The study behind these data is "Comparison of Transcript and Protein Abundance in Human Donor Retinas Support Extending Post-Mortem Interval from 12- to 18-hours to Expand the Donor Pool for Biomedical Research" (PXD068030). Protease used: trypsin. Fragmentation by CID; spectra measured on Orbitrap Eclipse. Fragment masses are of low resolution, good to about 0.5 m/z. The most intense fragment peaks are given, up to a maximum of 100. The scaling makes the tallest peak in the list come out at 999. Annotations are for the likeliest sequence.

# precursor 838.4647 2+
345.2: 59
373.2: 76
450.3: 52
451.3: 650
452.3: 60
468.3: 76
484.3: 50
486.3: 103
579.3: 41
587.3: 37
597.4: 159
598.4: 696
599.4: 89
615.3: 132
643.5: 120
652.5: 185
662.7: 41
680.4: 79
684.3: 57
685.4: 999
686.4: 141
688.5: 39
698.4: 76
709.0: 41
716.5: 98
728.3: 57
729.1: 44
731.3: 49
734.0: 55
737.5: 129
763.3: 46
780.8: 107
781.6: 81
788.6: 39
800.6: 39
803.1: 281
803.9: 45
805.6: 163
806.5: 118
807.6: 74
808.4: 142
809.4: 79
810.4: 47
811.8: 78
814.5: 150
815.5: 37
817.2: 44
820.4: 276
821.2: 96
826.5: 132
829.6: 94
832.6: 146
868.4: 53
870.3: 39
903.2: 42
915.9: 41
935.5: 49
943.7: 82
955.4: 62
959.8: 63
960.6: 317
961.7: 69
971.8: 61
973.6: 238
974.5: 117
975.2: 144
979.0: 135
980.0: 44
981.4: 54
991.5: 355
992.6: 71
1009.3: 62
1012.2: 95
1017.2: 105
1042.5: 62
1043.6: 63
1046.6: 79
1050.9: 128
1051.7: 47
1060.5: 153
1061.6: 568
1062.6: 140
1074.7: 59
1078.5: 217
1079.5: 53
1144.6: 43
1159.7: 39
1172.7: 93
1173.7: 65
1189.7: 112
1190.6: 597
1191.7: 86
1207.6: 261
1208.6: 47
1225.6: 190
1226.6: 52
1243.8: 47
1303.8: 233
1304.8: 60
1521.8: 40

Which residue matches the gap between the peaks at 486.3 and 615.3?
The observed gap, 129.0, agrees with the residue mass of glutamate (E), 129.0.

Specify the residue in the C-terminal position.
K, that is, lysine.

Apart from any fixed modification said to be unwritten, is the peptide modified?
Yes, list a TMTpro tag on K12.

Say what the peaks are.
a4 345.2
b4 373.2
y1 451.3
y1 isotope 452.3
b5-H2O 468.3
b5 486.3
b6-H2O 597.4
y2 598.4
y2 isotope 599.4
b6 615.3
y8-H2O^2+ 643.5
y8^2+ 652.5
y3 685.4
y3 isotope 686.4
a7 688.5
b7-H2O 698.4
y9^2+ 709.0
b7 716.5
y10^2+ 737.5
y4-H2O 814.5
b8-H2O 826.5
parent-H2O^2+ 829.6
y4 832.6
y5 960.6
y5 isotope 961.7
b9-H2O 973.6
b9 991.5
b9 isotope 992.6
y6-H2O 1043.6
b10-H2O 1060.5
y6 1061.6
y6 isotope 1062.6
b10 1078.5
b10 isotope 1079.5
y7-H2O 1172.7
y7 1190.6
y7 isotope 1191.7
b11-H2O 1207.6
b11 1225.6
b11 isotope 1226.6
y8 1303.8
y8 isotope 1304.8

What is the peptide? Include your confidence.
TTGIIETQFSFK[TMTpro]
Match confidence: very high

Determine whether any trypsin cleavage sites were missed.
No missed sites.